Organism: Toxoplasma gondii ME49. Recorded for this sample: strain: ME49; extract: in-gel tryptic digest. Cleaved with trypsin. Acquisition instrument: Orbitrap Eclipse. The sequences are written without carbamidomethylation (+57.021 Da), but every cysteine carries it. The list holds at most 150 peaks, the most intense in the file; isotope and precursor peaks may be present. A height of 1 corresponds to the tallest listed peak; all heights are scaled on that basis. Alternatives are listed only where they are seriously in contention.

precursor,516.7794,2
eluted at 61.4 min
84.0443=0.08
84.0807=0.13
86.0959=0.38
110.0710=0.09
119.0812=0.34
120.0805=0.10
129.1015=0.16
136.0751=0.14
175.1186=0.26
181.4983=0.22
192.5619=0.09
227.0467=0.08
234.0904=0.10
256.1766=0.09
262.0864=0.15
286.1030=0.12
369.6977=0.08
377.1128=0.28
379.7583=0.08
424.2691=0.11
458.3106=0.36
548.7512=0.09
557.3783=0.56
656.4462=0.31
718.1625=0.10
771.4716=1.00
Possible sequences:
1. TCDVVGLLR, probability 99%
Modified residues: only the fixed ones
Calculated mass: 1031.5434 Da
Precursor mass error: +0.9 ppm
Matched intensity: 62%
Source protein: HECT-type E3 ubiquitin transferase (TGME49_295710, S8GV37)
Protein positions: 2076-2084
Protein's organism: Toxoplasma gondii
Order not fixed by the main ion series: T1-C2, G6-L8
Explained peaks:
771.4716: y7
557.3783: y5
86.0959: immonium L/I
458.3106: y4
656.4462: y6
377.1128: b3
175.1186: y1
262.0864: b2
234.0904: a2